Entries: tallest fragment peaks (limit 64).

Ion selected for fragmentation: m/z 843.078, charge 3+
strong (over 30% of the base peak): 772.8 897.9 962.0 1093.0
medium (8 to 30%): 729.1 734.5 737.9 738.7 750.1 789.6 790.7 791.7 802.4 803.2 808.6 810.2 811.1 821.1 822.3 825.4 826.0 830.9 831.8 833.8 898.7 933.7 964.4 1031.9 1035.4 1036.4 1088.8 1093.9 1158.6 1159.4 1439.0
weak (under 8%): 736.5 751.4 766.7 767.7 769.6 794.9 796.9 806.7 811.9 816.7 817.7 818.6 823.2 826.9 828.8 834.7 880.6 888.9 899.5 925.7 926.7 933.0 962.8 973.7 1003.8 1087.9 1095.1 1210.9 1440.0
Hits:
#1 VLMDM[Oxidation]GAPYSNTVELVSFHSVSK (likely)
#2 VLM[Oxidation]DMGAPYSNTVELVSFHSVSK (long shot)
Fragment assignments (best match): 734.5 b7 | 772.8 y21^3 | 897.9 y16^2 | 933.0 y17^2 | 962.0 y18^2 | 1035.4 y19^2

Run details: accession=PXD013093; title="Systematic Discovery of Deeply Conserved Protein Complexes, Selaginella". Derived from Selaginella moellendorffii. Co-fractionation mass spectrometry of a native protein extract from the spike moss Selaginella moellendorffii to discover conserved protein complexes. One extract from green tissue was separated by size exclusion chromatography and by a triple-column ion exchange series, and each fraction was analysed by LC-MS/MS. Experimental condition: run type: fraction series; material: green tissue; extract: native protein extract, size exclusion chromatography; fraction: SEC fraction 26. Proteins were subjected to digestion with trypsin. Measured on Orbitrap Fusion Lumos. Low-resolution MS/MS; allow 0.5 m/z on fragment masses.